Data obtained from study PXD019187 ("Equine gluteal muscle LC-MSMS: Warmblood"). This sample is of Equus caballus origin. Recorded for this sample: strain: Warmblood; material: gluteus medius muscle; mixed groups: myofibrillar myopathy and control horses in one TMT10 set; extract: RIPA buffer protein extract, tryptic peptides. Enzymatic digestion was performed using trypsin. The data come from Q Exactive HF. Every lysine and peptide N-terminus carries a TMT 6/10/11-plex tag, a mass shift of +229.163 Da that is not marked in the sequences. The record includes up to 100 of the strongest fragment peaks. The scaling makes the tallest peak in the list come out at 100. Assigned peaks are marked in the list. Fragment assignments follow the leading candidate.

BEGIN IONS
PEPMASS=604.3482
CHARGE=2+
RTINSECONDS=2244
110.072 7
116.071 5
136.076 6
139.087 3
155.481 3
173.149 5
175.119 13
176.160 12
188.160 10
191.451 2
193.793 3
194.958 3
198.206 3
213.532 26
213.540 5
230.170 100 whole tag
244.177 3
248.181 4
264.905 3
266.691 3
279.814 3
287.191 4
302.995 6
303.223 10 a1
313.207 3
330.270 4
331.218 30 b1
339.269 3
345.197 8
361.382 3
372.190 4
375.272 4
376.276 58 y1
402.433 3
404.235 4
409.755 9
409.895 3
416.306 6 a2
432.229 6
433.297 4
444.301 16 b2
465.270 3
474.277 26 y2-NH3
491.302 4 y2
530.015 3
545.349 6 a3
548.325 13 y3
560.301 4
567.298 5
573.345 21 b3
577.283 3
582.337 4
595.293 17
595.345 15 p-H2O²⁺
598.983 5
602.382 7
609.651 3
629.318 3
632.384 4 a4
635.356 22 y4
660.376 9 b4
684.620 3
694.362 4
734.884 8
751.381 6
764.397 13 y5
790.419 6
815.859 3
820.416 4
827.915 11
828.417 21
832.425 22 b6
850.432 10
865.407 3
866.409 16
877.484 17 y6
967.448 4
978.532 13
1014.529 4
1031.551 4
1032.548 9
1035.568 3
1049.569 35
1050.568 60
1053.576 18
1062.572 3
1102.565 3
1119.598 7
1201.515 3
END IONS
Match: TLESGDK
Confidence in the match: 99%
Mods: only the fixed ones
Chemical formula: C46[13C]8H92N10[15N]2O18
Calculated monoisotopic mass: 1206.6862 Da
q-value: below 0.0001
Observed mass: 1206.682 Da
Residues whose order the peaks leave open: none